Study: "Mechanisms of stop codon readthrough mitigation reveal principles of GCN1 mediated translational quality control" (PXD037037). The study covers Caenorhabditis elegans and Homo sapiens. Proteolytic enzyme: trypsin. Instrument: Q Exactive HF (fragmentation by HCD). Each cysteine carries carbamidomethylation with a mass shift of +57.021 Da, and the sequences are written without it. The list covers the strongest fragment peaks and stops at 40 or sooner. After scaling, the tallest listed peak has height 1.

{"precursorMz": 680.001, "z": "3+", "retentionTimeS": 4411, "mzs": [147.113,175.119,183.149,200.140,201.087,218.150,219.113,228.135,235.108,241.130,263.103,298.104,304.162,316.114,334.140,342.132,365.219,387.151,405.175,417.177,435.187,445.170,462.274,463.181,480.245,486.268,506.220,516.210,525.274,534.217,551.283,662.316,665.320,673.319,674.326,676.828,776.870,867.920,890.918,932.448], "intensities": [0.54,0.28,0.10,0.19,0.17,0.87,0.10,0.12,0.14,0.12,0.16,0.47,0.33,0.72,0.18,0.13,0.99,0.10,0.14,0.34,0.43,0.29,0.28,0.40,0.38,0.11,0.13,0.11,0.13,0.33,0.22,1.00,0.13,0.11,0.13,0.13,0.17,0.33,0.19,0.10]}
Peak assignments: y1 +R 175.12 | y2 +E 304.16 | y8^2+ 525.27 | y11^2+ +SSE 676.83 | y13^2+ +AE 776.87 | y15^2+ +LD 890.92 | b4 486.27 | b12^2+ 673.32 | b15^2+ +IFE 867.92 | b16^2+ +E 932.45 | b2-17 241.13 | prec-17^3+ 674.33
Match: TRLDAESSERAEIFEER
Est. probability: 0.90
Modified residues: none; Calculated mass: 2036.9763 Da; Cleavages seen: 7 of 16; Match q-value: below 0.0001; Observed mass: 2036.981 Da